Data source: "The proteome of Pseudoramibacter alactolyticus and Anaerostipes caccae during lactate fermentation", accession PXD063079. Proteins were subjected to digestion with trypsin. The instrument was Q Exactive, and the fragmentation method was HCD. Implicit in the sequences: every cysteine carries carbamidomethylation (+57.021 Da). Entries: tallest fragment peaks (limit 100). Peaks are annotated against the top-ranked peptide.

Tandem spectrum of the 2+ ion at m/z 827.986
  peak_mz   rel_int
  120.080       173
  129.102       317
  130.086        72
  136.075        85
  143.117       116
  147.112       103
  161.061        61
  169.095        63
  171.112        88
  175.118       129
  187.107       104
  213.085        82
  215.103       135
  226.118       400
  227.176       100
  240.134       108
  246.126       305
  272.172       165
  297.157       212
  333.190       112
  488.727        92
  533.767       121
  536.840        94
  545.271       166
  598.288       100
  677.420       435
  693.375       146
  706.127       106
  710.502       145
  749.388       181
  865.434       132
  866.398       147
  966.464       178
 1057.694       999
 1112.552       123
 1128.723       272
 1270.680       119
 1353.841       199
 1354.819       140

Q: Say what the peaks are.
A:
175.118 → y1
272.172 → y2
710.502 → y6
1057.694 → y9
1128.723 → y10
1353.841 → y12
677.420 → y12++
215.103 → b2
598.288 → b6
187.107 → a2
297.157 → internal PQA

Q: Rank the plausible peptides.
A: DVSPQAPIHIVIIPR - 0.99

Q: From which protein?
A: Histidine triad domain protein (HMP0721_0671, E6MF88, Pseudoramibacter alactolyticus), residues 31 to 45.

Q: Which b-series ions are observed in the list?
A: b2 and b6.

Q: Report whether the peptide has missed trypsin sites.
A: Missed cleavages: none.